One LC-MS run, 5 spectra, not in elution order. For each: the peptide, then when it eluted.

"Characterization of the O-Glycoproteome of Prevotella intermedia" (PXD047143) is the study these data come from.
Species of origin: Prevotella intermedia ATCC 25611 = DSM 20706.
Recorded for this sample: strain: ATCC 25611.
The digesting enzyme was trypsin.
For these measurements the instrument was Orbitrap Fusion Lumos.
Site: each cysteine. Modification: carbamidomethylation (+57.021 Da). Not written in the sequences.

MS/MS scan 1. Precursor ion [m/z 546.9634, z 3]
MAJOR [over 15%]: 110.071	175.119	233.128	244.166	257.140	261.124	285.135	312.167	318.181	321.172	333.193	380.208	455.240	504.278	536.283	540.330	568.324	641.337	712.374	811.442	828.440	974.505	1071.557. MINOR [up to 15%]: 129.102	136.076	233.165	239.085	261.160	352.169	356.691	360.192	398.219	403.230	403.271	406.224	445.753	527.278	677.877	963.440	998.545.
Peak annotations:
- y1, 175.12
- y3, 403.23
- y4, 504.28
- y5, 641.34
- y5 2+, 321.17
- y6, 712.37
- y6 2+, 356.69
- y7, 811.44
- y7 2+, 406.22
- y8, 974.51
- y9, 1071.56
- y9 2+, 536.28
- y12 2+, 677.88
- b2, 285.14
- b3, 398.22
- b4, 455.24
- b5, 568.32
- b6 2+, 333.19
- b7, 828.44
- b9, 998.55
- y5-H2O 2+, 312.17
- y9-H2O 2+, 527.28
- b3-H2O, 380.21
- a2, 257.14
- a5, 540.33
- internal PY-CO, 233.13
- internal FI-CO, 233.17
- internal PY, 261.12
- internal FI, 261.16
- internal FIG, 318.18
- internal PYV, 360.19
- immonium H, 110.07
- immonium Y, 136.08
Peptide call: HFIGIPYVAHTLDR
Probability: 0.99
RT: 36.7 min

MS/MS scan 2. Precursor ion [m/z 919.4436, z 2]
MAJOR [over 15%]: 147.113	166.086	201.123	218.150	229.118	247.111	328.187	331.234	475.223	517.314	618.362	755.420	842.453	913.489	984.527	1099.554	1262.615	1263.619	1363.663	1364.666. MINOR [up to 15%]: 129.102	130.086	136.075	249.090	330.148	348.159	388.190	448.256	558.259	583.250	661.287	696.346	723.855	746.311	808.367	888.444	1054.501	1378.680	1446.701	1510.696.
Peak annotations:
- y1, 147.11
- y2, 218.15
- y3, 331.23
- y4, 517.31
- y5, 618.36
- y6, 755.42
- y7, 842.45
- y8, 913.49
- y9, 984.53
- y10, 1099.55
- y11, 1262.62
- y12, 1363.66
- y13, 1510.70
- b2, 229.12
- b3, 328.19
- b4, 475.22
- b12 2+, 661.29
- y1-H2O, 129.10
- y1-NH3, 130.09
- y13-CH4SO, 1446.70
- b5-H2O, 558.26
- a2, 201.12
- internal VM(ox), 247.11
- internal M(ox)T, 249.09
- internal VM(ox)T-H2O, 330.15
- internal VM(ox)T, 348.16
- immonium Y, 136.08
- y11 M+1, 1263.62
- y12 M+1, 1364.67
Peptide call: DIVM(ox)TYDAASHTWIAK
Probability: 0.99
RT: 38.8 min

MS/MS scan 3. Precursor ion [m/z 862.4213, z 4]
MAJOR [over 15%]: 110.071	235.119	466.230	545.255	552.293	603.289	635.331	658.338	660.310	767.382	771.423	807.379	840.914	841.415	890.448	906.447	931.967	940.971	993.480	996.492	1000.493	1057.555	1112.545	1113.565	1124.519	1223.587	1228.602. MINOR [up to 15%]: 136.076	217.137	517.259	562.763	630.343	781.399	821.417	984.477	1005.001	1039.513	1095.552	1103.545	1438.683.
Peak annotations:
- y4, 466.23
- y5, 603.29
- y6, 660.31
- y7, 807.38
- y8, 906.45
- y9, 993.48
- y10, 1124.52
- y10 2+, 562.76
- y11, 1223.59
- y13, 1438.68
- b4, 545.26
- b5, 658.34
- b6, 771.42
- b8, 1000.49
- b10, 1228.60
- b13 2+, 767.38
- b14 2+, 840.91
- b15 2+, 890.45
- b16 2+, 940.97
- b17 2+, 1005.00
- b19 2+, 1112.55
- y18-NH3 2+, 984.48
- b16-H2O 2+, 931.97
- b17-NH3 2+, 996.49
- b18-H2O 2+, 1039.51
- b19-H2O 2+, 1103.55
- a2, 217.14
- a4, 517.26
- a5, 630.34
- internal PH, 235.12
- internal PHAFV, 552.29
- immonium H, 110.07
- immonium Y, 136.08
- b14 2+ M+1, 841.42
Peptide call: MLYHLINDIDPHAFVTQSQVMSVFGHGFDK
Probability: 0.99
RT: 50.6 min

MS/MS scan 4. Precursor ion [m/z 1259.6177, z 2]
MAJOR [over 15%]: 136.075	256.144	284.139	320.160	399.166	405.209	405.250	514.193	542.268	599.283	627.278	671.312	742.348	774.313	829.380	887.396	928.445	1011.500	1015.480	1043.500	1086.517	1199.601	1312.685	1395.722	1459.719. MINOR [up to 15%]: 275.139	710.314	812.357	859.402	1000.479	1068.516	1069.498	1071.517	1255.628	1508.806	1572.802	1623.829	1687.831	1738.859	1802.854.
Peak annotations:
- y4, 405.21
- y5, 542.27
- y6, 671.31
- y7, 742.35
- y8, 829.38
- y9, 928.45
- y10, 1015.48
- y11, 1086.52
- y12, 1199.60
- y13, 1312.69
- y14, 1459.72
- y15, 1572.80
- y16, 1687.83
- y17, 1802.85
- y19 2+, 1043.50
- b3, 320.16
- y8-NH3, 812.36
- y11-H2O, 1068.52
- y11-NH3, 1069.50
- y14-CH4SO, 1395.72
- y15-CH4SO, 1508.81
- y16-CH4SO, 1623.83
- y17-CH4SO, 1738.86
- y19-CH4SO 2+, 1011.50
- b11-CH4SO, 1255.63
- internal PW-CO, 256.14
- internal PW, 284.14
- internal PWD, 399.17
- internal PWDD, 514.19
- internal PWDDI, 627.28
- internal PWDDIM(ox), 774.31
- immonium Y, 136.08
Peptide call: VGYLPWDDIM(ox)LLASVSAEHNGSK
Probability: 0.99
RT: 52.8 min

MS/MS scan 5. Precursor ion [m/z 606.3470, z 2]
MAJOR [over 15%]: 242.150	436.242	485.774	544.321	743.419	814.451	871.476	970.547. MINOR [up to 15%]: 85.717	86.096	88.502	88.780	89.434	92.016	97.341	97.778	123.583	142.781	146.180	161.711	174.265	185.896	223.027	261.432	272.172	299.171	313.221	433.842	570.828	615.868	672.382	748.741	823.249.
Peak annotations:
- y2, 272.17
- y5, 544.32
- y6, 672.38
- y7, 743.42
- y8, 814.45
- y9, 871.48
- y9 2+, 436.24
- y10, 970.55
- y10 2+, 485.77
- y12 2+, 570.83
- b3, 242.15
- internal VGAA, 299.17
- immonium L/I, 86.10
Peptide call: AGIVGAAQGSKPR
Probability: 0.99
RT: 20.0 min